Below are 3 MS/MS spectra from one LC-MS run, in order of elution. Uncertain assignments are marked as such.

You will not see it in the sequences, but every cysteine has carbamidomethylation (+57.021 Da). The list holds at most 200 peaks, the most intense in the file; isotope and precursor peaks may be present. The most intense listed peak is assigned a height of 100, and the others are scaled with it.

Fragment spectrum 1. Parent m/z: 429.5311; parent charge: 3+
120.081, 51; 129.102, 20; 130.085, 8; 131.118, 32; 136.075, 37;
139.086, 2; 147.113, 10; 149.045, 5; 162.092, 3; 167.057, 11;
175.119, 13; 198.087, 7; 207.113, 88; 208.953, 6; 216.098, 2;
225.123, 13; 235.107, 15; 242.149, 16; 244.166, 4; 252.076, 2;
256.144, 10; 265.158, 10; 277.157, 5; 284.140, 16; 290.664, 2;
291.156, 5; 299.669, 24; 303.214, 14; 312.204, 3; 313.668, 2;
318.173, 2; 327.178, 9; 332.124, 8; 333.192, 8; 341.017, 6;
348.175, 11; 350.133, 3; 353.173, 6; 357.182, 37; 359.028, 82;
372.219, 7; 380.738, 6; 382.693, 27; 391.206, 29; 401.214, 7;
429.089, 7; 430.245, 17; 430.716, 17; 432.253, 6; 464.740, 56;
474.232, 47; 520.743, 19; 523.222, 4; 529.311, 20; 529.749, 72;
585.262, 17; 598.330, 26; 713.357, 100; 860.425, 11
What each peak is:
immonium F	120.081
y1-H2O	129.102
y1-NH3	130.085
y1	147.113
b2-NH3	225.123
b2	242.149
y4++	265.158
y5-H3PO4++	299.669
y2	303.214
int SFD-H2O	332.124
int SFD	350.133
y6-H3PO4++	357.182
y3	432.253
y8-H3PO4++	474.232
y8++	523.222
y4	529.311
y5-H3PO4	598.330
y6-H3PO4	713.357
y7-H3PO4	860.425
Match: LQSFDS(ph)PERK
Est. probability: 0.99
Modifications: phosphorylation on S6
Molecular formula: C52H84N15O21P
Theoretical neutral mass: 1285.5704 Da
Mass error: +0.8 ppm
Matched intensity: 39%
Precursor neutral mass: 1285.571 Da

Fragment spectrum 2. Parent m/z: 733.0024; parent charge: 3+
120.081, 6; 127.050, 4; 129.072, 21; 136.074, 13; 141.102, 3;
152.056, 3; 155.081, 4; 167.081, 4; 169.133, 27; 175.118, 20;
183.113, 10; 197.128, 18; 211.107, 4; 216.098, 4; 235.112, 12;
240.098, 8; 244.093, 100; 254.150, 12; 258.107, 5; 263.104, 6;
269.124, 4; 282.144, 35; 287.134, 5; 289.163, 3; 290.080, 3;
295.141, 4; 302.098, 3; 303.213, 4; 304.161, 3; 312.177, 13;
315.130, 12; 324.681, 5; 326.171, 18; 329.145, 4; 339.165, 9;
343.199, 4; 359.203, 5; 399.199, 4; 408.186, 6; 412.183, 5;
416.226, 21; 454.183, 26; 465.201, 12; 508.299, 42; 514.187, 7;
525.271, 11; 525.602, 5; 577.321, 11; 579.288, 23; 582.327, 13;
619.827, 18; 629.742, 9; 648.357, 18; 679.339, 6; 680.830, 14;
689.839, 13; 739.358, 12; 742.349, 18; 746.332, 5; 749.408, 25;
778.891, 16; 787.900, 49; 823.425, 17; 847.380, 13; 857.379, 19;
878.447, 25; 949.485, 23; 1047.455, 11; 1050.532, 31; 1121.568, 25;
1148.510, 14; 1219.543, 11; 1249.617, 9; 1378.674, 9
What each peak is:
int PV-CO	169.133
y1	175.118
a2	183.113
int PV	197.128
b2	211.107
int EQ-H2O	240.098
int AGD	244.093
a3	254.150
int EQ	258.107
b3	282.144
y5-H3PO4++	289.163
y2	312.177
int AGDA	315.130
y6-H3PO4++	324.681
int PVE	326.171
y5-H2O++	329.145
b4	339.165
y4	508.299
y5-H3PO4	577.321
y6-H3PO4	648.357
y13-H3PO4++	689.839
y6	746.332
y7-H3PO4	749.408
y15-H3PO4++	787.900
y7	847.380
y8-H3PO4	878.447
y9-H3PO4	949.485
y9	1047.455
y10-H3PO4	1050.532
y11-H3PO4	1121.568
y10	1148.510
y11	1219.543
y12-H3PO4	1249.617
y13-H3PO4	1378.674
Match: (pyro)-QVAGDAPVEQATAETAS(ph)PVHR
Est. probability: 0.99
Modifications: cyclisation to pyroglutamate on the N-terminus and phosphorylation on S17
Molecular formula: C89H142N27O36P
Theoretical neutral mass: 2195.9848 Da
Mass error: +0.2 ppm
Matched intensity: 63%
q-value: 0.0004
Precursor neutral mass: 2195.985 Da

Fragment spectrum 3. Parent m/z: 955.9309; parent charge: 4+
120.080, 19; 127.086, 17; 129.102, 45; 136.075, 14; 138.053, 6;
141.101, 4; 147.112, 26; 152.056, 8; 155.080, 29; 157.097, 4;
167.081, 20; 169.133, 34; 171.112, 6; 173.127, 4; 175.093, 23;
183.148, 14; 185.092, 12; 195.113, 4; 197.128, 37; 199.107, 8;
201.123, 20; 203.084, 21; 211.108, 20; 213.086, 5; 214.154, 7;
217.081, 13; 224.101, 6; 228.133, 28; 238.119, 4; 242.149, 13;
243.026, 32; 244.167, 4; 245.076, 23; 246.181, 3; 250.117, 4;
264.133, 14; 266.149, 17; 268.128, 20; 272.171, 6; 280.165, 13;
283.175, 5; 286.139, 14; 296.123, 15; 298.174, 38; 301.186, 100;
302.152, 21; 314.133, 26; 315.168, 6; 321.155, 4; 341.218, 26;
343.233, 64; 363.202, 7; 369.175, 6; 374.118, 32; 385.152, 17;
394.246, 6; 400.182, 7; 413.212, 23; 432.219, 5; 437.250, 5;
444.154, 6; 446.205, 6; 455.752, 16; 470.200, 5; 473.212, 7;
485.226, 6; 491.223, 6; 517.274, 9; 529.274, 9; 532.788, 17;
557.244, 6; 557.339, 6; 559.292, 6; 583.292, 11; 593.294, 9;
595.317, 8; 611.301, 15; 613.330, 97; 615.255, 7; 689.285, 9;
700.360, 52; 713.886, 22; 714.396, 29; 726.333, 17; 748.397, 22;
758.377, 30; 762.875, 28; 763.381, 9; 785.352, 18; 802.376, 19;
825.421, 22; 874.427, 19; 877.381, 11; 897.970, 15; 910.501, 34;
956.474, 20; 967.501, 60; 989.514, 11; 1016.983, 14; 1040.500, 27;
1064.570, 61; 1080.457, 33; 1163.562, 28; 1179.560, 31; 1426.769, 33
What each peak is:
y1-H2O	129.102
immonium Y	136.075
y1	147.112
b2	203.084
int PVT-H2O	280.165
y3-H2O	283.175
int VAD	286.139
int PES-H2O	296.123
int PVT	298.174
y3	301.186
b3	302.152
int PES	314.133
int VADN	400.182
y10++	455.752
b5-H2O	470.200
y12++	532.788
y7-H2O	595.317
int PESPVT	611.301
y7	613.330
int PGS(ph)PPV	615.255
b7	689.285
y8	700.360
y16-H3PO4++	713.886
y16++	762.875
y16++ 13C	763.381
b8-NH3	785.352
b8	802.376
y19-H3PO4++	874.427
y10	910.501
y22-H3PO4++	1016.983
y12	1064.570
b10	1080.457
y16-H3PO4	1426.769
Match: AMVADNSLYDPESPVTPSTPGS(ph)PPVS(ph)PGPLSPGGTPGK
Est. probability: 0.55
Other contenders: AMVADNSLYDPESPVTPST(ph)PGSPPVS(ph)PGPLSPGGTPGK - 0.15; AMVADNSLYDPES(ph)PVTPSTPGSPPVS(ph)PGPLSPGGTPGK - 0.10; AMVADNSLYDPESPVTPS(ph)TPGSPPVS(ph)PGPLSPGGTPGK - 0.05; none of these - 0.15
Precursor neutral mass: 3819.694 Da

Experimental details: organism=Homo sapiens. The sample was digested using trypsin. Acquisition was done on Q Exactive Plus.